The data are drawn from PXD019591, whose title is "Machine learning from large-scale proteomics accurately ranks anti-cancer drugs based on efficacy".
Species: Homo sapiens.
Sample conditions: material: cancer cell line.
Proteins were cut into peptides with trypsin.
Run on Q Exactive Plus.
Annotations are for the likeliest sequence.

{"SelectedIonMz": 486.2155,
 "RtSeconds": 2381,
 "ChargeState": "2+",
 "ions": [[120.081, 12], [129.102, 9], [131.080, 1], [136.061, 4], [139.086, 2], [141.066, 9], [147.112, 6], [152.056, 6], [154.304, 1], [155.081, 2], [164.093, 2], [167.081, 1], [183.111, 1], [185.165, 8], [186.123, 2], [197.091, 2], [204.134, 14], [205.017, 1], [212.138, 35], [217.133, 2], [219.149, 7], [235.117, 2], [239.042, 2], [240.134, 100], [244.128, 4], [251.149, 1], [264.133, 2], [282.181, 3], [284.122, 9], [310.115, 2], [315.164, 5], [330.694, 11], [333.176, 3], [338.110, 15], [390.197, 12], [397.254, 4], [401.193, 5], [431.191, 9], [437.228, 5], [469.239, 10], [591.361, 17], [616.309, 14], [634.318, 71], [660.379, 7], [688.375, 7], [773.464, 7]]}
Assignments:
F immonium	120.081
y1-H2O	129.102
b2-H3PO4	141.066
y1	147.112
PG internal	155.081
y2-H2O	186.123
y2	204.134
b2	239.042
b3-H3PO4	240.134
y5^2	244.128
PGE internal	284.122
a3	310.115
y3-H2O	315.164
y3	333.176
b3	338.110
y4	390.197
FPGE internal	431.191
precursor-H3PO4^2	437.228
y5-H2O	469.239
y6-H2O	616.309
y6	634.318
Best hit: S(+79.97)AVFPGEGK
Chance of being right: 99%
Elemental formula: C40H63N10O16P; Calculated monoisotopic mass: 970.4161 Da; Precursor mass error: +0.3 ppm; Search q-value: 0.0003; Source protein: Pleckstrin homology domain-containing family A member 6 (PLEKHA6, Q9Y2H5); Species: Homo sapiens